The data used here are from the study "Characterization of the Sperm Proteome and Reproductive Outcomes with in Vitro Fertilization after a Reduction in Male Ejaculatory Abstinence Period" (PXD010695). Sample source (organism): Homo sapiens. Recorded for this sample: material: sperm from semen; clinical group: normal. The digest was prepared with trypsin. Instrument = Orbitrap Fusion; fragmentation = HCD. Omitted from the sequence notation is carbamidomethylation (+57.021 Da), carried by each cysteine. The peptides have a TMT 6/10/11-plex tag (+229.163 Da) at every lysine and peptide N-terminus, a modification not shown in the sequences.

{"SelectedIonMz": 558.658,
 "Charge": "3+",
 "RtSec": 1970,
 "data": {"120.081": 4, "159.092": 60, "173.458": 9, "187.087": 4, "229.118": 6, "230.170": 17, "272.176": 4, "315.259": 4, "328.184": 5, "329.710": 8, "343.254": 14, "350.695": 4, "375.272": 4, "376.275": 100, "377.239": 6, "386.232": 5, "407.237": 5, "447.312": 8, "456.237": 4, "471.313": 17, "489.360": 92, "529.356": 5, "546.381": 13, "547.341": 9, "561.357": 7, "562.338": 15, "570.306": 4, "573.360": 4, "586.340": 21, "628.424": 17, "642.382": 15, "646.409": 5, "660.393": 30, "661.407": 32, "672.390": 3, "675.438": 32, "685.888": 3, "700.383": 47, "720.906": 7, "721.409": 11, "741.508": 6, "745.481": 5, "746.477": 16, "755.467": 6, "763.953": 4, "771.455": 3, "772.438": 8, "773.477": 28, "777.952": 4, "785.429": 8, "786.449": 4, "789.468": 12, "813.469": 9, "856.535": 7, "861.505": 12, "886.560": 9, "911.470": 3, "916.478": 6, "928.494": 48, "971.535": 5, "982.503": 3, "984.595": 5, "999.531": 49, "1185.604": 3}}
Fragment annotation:
mz,ion
376.275,y1+ +K
489.360,y2+ +L
675.438,y3+ +W
746.477,y4+ +A
861.505,y5+ +D
343.254,b1+ +I
471.313,b2+ +Q
586.340,b3+ +D
700.383,b4+ +N
813.469,b5+ +L
928.494,b6+ +D
999.531,b7+ +A
1185.604,b8+ +W
329.710,y3-NH3++
911.470,b6-NH3+
982.503,b7-NH3+
315.259,a1+
672.390,a4+
971.535,a7+
229.118,internal-LD
159.092,W immonium
230.170,cleaved tag
Match: IQDNLDAWLK, probability 0.99
Modifications: only the fixed ones
Monoisotopic mass: 1672.9554 Da
Matched intensity: 62%
Bonds covered: 9 of 9
Species: Homo sapiens